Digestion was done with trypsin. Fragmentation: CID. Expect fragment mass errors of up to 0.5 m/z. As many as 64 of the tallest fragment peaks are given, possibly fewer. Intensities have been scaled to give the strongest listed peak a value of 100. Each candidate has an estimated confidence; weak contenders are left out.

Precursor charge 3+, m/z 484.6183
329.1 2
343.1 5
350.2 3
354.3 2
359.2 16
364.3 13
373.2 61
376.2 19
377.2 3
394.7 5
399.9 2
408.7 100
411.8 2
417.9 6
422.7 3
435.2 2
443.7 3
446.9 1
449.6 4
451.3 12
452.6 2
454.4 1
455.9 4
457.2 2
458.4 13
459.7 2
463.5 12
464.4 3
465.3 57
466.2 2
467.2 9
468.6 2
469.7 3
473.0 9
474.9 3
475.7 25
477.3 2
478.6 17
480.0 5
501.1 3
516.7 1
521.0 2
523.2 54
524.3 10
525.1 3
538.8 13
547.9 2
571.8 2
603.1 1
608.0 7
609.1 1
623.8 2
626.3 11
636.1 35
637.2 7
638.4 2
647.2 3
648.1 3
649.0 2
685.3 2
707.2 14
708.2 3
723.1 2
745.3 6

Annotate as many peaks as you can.
376.2 = y1, 523.2 = y2, 636.1 = y3, 707.2 = y4, 422.7 = y5^2, 547.9 = y7^2, 608.0 = b3, 745.3 = b4, 373.2 = b4^2, 408.7 = b5^2, 465.3 = b6^2, 538.8 = b7^2 or y7-H2O^2, 478.6 = precursor-H2O^3, 377.2 = y1+i, 524.3 = y2+i, 609.1 = b3+i, 637.2 = y3+i, 708.2 = y4+i

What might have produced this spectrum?
(tmt)-QYSHALFK(tmt)
Assignment confidence: 0.99

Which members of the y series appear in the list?
y1, y2, y3, y4, y5 and y7.

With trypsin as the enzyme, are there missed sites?
Zero missed sites.